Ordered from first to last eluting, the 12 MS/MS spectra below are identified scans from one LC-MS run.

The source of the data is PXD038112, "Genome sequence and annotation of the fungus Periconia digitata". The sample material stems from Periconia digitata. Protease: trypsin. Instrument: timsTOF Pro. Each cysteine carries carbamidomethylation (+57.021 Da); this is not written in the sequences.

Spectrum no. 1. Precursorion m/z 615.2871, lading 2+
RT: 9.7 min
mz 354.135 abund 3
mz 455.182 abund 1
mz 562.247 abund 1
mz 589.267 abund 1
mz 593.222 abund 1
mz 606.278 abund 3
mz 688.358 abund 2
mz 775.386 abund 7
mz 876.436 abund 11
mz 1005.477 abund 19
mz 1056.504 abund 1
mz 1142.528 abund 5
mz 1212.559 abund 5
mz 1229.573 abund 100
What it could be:
* SHETSVEDAVR: very strong, 99%
Elemental formula: C49H80N16O21 | Error: -7.1 ppm | Species: Periconia digitata
Identified fragments: 354.135 [b3], 455.182 [b4], 606.278 [p-H2O 2+], 688.358 [y6], 775.386 [y7], 876.436 [y8], 1005.477 [y9], 1142.528 [y10]

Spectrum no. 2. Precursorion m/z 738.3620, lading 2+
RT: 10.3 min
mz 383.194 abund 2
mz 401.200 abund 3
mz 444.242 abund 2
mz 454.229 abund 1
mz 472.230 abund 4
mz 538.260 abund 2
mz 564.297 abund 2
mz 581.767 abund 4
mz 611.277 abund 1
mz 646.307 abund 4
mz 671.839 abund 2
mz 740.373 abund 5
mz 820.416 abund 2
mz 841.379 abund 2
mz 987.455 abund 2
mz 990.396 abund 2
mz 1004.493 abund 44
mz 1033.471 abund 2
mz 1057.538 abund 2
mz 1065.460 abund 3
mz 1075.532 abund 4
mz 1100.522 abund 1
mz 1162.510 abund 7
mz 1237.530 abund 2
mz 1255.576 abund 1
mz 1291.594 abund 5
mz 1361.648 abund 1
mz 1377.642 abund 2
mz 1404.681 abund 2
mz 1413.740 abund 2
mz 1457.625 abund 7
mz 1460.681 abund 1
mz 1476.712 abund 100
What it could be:
* AISEAPSNAASTTQK: very strong, 99%
Elemental formula: C60H102N18O25 | Error: -11.4 ppm | Species: Periconia digitata
Identified fragments: 383.194 [b4-H2O], 401.200 [b4], 454.229 [y9 2+], 564.297 [y5], 646.307 [y13 2+], 820.416 [y8], 987.455 [y10-NH3], 1004.493 [y10], 1057.538 [y11-H2O], 1075.532 [y11], 1100.522 [b12], 1291.594 [y13], 1404.681 [y14]

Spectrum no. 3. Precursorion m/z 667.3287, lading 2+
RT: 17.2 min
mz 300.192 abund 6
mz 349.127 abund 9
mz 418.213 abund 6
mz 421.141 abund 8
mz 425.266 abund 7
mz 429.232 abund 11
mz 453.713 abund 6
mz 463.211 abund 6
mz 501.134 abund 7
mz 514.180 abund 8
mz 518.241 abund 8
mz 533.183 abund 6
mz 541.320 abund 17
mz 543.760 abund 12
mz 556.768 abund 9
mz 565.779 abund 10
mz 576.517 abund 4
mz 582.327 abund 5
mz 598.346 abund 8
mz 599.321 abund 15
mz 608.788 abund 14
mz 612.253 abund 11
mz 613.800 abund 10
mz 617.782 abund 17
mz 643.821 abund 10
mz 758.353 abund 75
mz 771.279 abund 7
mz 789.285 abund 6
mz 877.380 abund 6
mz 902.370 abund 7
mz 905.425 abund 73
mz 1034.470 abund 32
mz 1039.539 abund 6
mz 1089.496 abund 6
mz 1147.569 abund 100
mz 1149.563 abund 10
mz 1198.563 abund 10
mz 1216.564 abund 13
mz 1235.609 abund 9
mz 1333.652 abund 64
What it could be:
* VSIEFCGGTHVK: strong, 90%
Elemental formula: C58H92N16O18S | Error: -5.1 ppm | Species: Periconia digitata
Identified fragments: 300.192 [b3], 429.232 [b4], 565.779 [y10-NH3 2+], 608.788 [y11-H2O 2+], 758.353 [y7], 905.425 [y8], 1034.470 [y9], 1147.569 [y10], 1216.564 [y11-H2O], 1333.652 [p]

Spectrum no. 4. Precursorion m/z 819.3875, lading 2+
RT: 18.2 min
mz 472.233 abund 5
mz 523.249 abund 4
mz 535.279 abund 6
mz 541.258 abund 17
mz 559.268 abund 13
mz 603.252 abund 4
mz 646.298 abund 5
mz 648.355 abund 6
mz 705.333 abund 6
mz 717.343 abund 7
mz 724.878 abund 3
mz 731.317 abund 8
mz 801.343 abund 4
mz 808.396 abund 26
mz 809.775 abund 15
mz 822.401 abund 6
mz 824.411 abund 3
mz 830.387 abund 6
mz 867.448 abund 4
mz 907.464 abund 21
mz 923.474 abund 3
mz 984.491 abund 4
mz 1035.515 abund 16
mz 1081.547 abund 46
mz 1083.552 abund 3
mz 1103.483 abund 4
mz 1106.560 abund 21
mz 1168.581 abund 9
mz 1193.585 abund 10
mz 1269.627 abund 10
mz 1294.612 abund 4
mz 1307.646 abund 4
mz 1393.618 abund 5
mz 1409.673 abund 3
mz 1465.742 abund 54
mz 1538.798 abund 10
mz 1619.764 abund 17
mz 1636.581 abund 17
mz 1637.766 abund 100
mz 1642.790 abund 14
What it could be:
* VEDTSAQVCLTTSAR: very strong, 99%
Elemental formula: C65H112N20O27S | Error: -7.4 ppm | Species: Periconia digitata
Identified fragments: 535.279 [y5], 603.252 [b6], 648.355 [y6], 705.333 [y13 2+], 731.317 [b7], 808.396 [y7], 830.387 [b8], 907.464 [y8], 1035.515 [y9], 1103.483 [b10], 1106.560 [y10], 1193.585 [y11], 1294.612 [y12], 1409.673 [y13], 1637.766 [p]

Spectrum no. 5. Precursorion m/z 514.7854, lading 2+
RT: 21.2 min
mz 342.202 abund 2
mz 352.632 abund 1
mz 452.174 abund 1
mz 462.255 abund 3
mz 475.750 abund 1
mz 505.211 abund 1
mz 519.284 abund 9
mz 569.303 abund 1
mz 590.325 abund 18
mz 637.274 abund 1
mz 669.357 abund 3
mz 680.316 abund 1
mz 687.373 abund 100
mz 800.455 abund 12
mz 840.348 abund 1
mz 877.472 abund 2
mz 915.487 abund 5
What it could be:
* LDIPAGTSVR: very strong, 99%
Elemental formula: C44H77N13O15 | Error: -9.7 ppm | Species: Periconia digitata
Identified fragments: 342.202 [b3], 519.284 [y5], 590.325 [y6], 669.357 [y7-H2O], 687.373 [y7], 800.455 [y8], 915.487 [y9]

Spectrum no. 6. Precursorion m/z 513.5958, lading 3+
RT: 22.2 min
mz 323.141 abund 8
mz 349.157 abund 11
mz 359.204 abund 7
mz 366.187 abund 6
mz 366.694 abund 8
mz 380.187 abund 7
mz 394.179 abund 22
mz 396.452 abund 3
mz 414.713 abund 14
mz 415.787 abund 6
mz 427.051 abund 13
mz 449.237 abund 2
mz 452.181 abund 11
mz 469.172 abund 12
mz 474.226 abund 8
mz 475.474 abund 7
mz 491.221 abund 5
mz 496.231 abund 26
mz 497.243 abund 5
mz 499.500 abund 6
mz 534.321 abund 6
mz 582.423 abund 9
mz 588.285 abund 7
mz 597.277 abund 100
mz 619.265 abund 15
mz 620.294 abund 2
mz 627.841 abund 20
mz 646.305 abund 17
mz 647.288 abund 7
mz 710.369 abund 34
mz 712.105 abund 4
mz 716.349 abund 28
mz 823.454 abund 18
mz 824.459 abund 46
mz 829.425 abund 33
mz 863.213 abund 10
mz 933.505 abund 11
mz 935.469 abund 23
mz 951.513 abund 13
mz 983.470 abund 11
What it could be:
* ANHAPPQLITSFDK: very strong, 99%
Elemental formula: C69H107N19O21 | Error: -15.1 ppm | Species: Periconia digitata
Identified fragments: 323.141 [b3], 366.187 [a4], 394.179 [b4], 449.237 [internal ITSF], 496.231 [y4], 588.285 [b6], 597.277 [y5], 710.369 [y6], 716.349 [b7], 823.454 [y7], 829.425 [b8], 933.505 [y8-H2O], 951.513 [y8]

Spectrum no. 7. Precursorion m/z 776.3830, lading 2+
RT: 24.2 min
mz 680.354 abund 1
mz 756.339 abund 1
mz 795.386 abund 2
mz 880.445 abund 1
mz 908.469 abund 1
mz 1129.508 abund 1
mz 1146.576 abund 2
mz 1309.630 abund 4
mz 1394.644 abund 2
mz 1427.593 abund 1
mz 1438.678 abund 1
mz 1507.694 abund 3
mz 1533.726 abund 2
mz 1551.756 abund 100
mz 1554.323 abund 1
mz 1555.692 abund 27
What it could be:
* LEYTHLDGAEIYK: strong, 90%
Elemental formula: C71H106N16O23 | Error: -6.6 ppm | Species: Periconia digitata
Identified fragments: 680.354 [y6], 795.386 [y7], 908.469 [y8], 1129.508 [b10], 1146.576 [y10], 1309.630 [y11], 1438.678 [y12], 1551.756 [p]

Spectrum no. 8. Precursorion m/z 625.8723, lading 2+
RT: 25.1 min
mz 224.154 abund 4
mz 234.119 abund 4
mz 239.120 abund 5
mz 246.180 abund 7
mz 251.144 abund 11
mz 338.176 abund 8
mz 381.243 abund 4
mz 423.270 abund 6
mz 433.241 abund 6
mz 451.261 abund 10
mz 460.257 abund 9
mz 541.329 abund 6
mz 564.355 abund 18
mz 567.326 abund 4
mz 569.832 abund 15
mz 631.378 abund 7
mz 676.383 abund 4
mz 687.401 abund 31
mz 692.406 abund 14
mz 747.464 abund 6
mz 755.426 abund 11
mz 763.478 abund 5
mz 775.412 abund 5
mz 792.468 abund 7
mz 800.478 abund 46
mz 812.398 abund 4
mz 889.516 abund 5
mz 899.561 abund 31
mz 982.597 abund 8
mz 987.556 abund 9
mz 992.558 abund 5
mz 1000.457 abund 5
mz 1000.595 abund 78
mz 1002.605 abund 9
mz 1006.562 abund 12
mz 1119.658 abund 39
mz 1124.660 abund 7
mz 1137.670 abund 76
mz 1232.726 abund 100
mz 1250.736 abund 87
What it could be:
* IHTVIGAVVDVK: very strong, 99%
Elemental formula: C57H99N15O16 | Error: -7.5 ppm | Species: Periconia digitata
Identified fragments: 246.180 [y2], 423.270 [a4], 451.261 [b4], 541.329 [y5-H2O], 564.355 [b5], 687.401 [y7], 692.406 [b7], 800.478 [y8], 899.561 [y9], 982.597 [y10-H2O], 987.556 [b10-H2O], 1000.595 [y10], 1119.658 [y11-H2O], 1137.670 [y11], 1250.736 [p]

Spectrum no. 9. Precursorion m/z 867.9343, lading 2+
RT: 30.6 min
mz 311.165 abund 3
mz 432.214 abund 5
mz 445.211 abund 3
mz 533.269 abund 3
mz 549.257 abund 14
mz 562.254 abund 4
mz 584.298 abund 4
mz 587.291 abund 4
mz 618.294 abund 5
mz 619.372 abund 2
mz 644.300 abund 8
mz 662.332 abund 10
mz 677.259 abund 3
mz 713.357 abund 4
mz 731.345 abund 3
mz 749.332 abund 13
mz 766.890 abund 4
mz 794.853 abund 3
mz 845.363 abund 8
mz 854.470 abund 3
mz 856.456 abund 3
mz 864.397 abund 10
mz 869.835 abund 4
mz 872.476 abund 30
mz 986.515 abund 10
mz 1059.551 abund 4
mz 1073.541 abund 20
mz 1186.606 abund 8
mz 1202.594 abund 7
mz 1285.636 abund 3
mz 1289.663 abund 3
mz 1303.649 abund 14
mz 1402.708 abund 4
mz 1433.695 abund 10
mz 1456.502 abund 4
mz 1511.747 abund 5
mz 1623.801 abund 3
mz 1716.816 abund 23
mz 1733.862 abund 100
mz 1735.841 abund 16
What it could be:
* GFQVTESNPLLGTESR: strong, 90%
Elemental formula: C74H119N21O27 | Error: -2.5 ppm | Species: Periconia digitata
Identified fragments: 432.214 [b4], 533.269 [b5], 549.257 [y5], 644.300 [b6-H2O], 662.332 [y6], 731.345 [b7-H2O], 749.332 [b7], 845.363 [b8-H2O], 854.470 [y8-H2O], 872.476 [y8], 986.515 [y9], 1073.541 [b10], 1186.606 [b11], 1202.594 [y11], 1285.636 [y12-H2O], 1303.649 [y12], 1402.708 [y13]

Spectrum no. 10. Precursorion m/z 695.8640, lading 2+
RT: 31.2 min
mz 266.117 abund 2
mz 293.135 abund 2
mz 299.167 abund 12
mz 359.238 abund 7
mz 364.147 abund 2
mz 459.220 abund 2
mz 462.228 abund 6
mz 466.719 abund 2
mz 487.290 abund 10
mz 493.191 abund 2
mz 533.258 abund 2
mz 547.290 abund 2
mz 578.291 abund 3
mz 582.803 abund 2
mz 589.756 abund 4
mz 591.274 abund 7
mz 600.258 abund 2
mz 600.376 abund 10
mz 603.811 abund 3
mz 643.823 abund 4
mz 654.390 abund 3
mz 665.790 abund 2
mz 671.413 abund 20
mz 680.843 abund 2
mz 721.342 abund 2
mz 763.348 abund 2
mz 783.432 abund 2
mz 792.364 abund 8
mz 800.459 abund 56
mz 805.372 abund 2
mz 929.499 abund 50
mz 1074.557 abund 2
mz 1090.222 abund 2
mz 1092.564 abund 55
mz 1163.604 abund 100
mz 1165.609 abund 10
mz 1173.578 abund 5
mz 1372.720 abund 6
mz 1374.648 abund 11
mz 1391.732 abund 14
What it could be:
* NIAYEEALQLAR: very strong, 99%
Elemental formula: C61H99N17O20 | Error: -8.5 ppm | Species: Periconia digitata
Identified fragments: 299.167 [b3], 359.238 [y3], 364.147 [internal AYE], 462.228 [b4], 487.290 [y4], 493.191 [internal AYEE], 591.274 [b5], 600.376 [y5], 654.390 [y6-NH3], 671.413 [y6], 783.432 [y7-NH3], 800.459 [y7], 929.499 [y8], 1074.557 [y9-H2O], 1092.564 [y9], 1163.604 [y10]

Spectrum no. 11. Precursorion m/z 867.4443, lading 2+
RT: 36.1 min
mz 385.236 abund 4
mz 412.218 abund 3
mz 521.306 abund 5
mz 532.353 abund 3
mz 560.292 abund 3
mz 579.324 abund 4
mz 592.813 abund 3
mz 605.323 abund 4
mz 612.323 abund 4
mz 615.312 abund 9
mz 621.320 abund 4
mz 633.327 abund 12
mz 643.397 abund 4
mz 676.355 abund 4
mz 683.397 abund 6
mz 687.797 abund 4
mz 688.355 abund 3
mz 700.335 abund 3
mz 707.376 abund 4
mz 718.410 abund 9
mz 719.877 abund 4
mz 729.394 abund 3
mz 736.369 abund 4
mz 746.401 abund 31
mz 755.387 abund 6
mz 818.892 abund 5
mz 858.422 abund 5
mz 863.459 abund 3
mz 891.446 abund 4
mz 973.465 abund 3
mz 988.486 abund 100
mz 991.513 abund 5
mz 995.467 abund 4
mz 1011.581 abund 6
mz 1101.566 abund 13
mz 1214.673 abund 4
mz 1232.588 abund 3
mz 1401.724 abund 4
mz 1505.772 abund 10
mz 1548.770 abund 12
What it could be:
* SVFGELLPTNDTLAEK: strong, 90%
Elemental formula: C77H124N18O27 | Error: -8.2 ppm | Species: Periconia digitata
Identified fragments: 615.312 [b6-H2O], 633.327 [b6], 676.355 [y6], 746.401 [b7], 891.446 [y8], 988.486 [y9], 1101.566 [y10], 1214.673 [y11]

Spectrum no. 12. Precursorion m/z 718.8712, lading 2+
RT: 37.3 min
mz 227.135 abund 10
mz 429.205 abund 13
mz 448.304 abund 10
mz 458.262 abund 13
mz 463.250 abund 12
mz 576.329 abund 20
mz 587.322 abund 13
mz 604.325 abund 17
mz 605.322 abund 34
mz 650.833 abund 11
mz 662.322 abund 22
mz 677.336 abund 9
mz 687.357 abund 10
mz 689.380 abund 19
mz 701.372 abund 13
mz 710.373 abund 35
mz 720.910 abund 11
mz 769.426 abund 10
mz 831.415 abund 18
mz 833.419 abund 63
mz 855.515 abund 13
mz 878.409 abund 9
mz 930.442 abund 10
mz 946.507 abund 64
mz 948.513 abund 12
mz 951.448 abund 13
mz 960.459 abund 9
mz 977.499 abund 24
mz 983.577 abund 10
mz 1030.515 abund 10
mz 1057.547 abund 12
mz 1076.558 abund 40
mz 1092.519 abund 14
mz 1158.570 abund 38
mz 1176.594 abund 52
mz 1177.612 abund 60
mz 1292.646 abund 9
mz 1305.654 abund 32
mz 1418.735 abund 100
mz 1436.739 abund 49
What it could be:
* LFTELLDSELEK: strong, 90%
Elemental formula: C65H105N13O23 | Error: -11.7 ppm | Species: Periconia digitata
Identified fragments: 604.325 [b5], 605.322 [y5], 710.373 [p-NH3 2+], 833.419 [y7], 946.507 [y8], 1030.515 [b9-H2O], 1057.547 [y9-H2O], 1158.570 [y10-H2O], 1176.594 [y10], 1305.654 [y11-H2O], 1436.739 [p]